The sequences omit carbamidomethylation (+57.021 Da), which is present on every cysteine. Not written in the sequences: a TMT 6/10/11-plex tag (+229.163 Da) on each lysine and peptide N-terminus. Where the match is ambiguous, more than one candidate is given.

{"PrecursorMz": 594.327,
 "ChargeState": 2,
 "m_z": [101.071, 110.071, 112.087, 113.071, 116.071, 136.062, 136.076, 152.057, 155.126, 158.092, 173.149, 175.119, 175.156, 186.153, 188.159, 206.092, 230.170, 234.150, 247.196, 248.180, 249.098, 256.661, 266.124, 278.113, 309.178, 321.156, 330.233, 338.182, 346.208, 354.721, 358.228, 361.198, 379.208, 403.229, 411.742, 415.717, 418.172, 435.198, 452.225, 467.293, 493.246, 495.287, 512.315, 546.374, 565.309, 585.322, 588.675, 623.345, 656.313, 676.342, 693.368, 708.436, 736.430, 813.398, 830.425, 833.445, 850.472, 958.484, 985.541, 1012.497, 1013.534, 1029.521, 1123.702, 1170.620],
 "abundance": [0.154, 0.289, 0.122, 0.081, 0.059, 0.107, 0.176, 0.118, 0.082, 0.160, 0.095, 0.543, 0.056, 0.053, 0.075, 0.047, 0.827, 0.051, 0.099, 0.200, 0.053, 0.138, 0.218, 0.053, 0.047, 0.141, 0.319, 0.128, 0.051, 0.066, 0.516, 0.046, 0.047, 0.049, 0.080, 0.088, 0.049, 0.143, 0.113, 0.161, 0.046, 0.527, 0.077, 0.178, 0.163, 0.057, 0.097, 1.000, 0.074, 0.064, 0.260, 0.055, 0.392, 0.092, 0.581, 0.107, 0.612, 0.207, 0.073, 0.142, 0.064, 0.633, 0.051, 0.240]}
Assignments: 175.12 -> y1 +R | 338.18 -> y2 +Y | 452.23 -> y3 +N | 565.31 -> y4 +L | 693.37 -> y5 +Q | 830.43 -> y6 +H | 415.72 -> y6²⁺ | 358.23 -> b1 +Q | 495.29 -> b2 +H | 623.35 -> b3 +Q | 736.43 -> b4 +L | 850.47 -> b5 +N | 1013.53 -> b6 +Y | 158.09 -> y1-NH3 | 321.16 -> y2-NH3 | 435.20 -> y3-NH3 | 676.34 -> y5-NH3 | 813.40 -> y6-NH3 | 833.45 -> b5-NH3 | 330.23 -> a1 | 467.29 -> a2 | 708.44 -> a4 | 985.54 -> a6 | 585.32 -> precursor-H2O²⁺ | 266.12 -> internal HQ | 278.11 -> internal NY | 379.21 -> internal HQL | 101.07 -> Q immonium | 110.07 -> H immonium | 112.09 -> R-NH3 immonium | 136.08 -> Y immonium | 230.17 -> cleaved tag
Likeliest peptide: QHQLNYR (almost certain, 99%)
Calculated mass: 1186.6410 Da | Intensity explained: 71% | Bond coverage: 6 of 6 | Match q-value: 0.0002 | Residues whose order the peaks leave open: none

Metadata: Taxonomy: Staphylococcus aureus. Sample conditions: tmt mix: ticagrelor doses and temperatures (2D thermal proteome profiling). The protein sample was treated with trypsin for digestion. The data come from Q Exactive.